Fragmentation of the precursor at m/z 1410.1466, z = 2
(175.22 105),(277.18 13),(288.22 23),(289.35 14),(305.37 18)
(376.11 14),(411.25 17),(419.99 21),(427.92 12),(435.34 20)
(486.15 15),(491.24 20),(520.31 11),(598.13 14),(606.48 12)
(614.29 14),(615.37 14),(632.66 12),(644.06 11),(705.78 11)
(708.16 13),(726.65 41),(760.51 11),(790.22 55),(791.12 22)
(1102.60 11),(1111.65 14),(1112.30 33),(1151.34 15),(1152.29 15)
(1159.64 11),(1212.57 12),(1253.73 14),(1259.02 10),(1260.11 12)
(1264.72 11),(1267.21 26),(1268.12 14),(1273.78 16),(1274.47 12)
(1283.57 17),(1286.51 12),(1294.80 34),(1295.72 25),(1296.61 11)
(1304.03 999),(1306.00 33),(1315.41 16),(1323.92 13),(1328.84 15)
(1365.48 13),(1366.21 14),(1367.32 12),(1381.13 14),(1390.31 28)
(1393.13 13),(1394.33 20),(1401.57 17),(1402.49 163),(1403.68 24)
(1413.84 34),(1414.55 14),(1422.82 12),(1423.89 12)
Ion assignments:
175.22: y1
288.22: y2
726.65: y5
790.22: y12(2+)
Leading candidate: VDSGC[Carbamidomethyl]WMLYERPNYQGHQYFLR
Estimated probability: 90%
Mass error: +1.5 ppm
Share of listed intensity explained: 10%
Bonds covered: 4 of 21
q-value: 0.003
Observed mass: 2818.279 Da

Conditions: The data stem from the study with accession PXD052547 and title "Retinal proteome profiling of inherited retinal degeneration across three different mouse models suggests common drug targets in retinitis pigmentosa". Origin (species): Mus musculus. Enzyme used for proteolysis: trypsin. Which instrument and fragmentation? Orbitrap Fusion Lumos and HCD. MS2 resolution: low (0.5 m/z tolerance).